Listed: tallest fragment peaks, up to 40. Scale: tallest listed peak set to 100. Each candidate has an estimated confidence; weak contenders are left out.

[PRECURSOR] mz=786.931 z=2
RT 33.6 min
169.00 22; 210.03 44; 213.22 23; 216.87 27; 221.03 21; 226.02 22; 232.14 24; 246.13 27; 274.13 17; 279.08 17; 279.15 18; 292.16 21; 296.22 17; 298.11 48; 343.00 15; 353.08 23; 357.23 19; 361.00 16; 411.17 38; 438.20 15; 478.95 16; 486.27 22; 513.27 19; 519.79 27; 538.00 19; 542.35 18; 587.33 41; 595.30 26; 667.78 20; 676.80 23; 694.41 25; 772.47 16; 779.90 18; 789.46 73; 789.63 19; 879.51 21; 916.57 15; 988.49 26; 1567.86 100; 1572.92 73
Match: C[Carbamidomethyl]HLAIVPNHAVVSR [fairly high, 90%]
Intensity explained: 14%
Bond coverage: 4 of 13
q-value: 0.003
Precursor neutral mass: 1571.847 Da
Stretches of unproven order: C1-H2, A4-I5, P7-R14
Fragment annotation: 879.51 [y8], 298.11 [b2], 411.17 [b3], 595.30 [b5], 694.41 [b6]

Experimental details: The biological source of the sample is Canis lupus familiaris. Recorded for this sample: material: blood plasma (pooled within group); health: diabetes mellitus; time: day 0; method: nano-LC C18, positive mode, Q-TOF compact, label-free. The peptides come from proteins digested with trypsin. Fragments were measured at unit resolution, so match them within 0.5 m/z.